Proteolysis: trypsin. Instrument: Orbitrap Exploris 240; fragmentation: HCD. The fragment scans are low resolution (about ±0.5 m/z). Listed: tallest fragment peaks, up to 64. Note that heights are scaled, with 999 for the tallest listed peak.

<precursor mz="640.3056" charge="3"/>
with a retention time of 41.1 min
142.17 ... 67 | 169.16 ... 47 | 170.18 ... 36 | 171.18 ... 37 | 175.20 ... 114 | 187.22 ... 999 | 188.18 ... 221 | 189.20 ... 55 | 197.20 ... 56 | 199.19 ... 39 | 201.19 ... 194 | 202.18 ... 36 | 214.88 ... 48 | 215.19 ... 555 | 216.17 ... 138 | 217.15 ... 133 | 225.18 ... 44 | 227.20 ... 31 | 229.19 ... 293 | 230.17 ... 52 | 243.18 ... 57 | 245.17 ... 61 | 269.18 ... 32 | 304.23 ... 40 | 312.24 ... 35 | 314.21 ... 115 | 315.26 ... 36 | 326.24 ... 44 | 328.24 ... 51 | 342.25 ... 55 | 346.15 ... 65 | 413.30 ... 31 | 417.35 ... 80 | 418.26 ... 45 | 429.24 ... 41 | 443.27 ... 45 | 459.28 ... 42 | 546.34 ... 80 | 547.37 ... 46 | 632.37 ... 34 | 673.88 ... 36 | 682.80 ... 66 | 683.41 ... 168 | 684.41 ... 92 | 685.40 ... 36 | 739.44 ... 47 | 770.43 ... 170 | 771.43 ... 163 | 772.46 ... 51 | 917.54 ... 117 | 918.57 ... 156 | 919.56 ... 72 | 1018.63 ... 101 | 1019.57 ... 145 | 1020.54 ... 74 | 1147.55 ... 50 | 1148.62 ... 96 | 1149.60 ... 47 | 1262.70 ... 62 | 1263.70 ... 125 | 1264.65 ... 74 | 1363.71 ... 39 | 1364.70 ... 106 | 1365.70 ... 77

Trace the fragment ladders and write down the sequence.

Precursor m/z 640.3056 at 3+ works out to 1917.895 Da neutral mass.

y series, read from the C-terminus, beginning at water plus a proton (19.018):
y1 175.20: +156.18 = R
y2 304.23: +129.03 = E
y3 417.35: +113.12 = L/I
y4 546.34: +128.99 = E
y5 683.41: +137.07 = H
y6 770.43: +87.02 = S
y7 917.54: +147.11 = F
y8 1018.63: +101.09 = T
y9 1147.55: +128.92 = E
y10 1262.70: +115.15 = D
y11 1363.71: +101.01 = T
From the last y ion to the intact peptide (MH+): 555.19 = a stretch that the mass alone does not identify

b ladder (N-terminus first), start = proton (1.007):
b2 215.19: +214.18 = a gap consistent with D + V, or L/I + T
b3 314.21: +99.02 = V
b4 443.27: +129.06 = E
b ion 772.46: +329.19 = a stretch that the mass alone does not identify

Joining the ladders at b 443.27 and y 1363.71: 112.93 = L/I

These steps get as far as (214.18 Da)VELTDETFSHELER, leaving the gaps open. Any L could be I.

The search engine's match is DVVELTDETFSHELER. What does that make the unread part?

214.18: DV, 214.095 by calculation
Peptide mass: 1917.896 Da (calculated).

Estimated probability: 0.99
Assignments: y1 (175.20), y2 (304.23), y3 (417.35), y4 (546.34), y5 (683.41), y5++ (342.25), y6 (770.43), y7 (917.54), y7++ (459.28), y8 (1018.63), y9 (1147.55), y10 (1262.70), y11 (1363.71), b2 (215.19), b3 (314.21), b4 (443.27), b7 (772.46), b2-H2O (197.20), a2 (187.22), y5 isotope (684.41)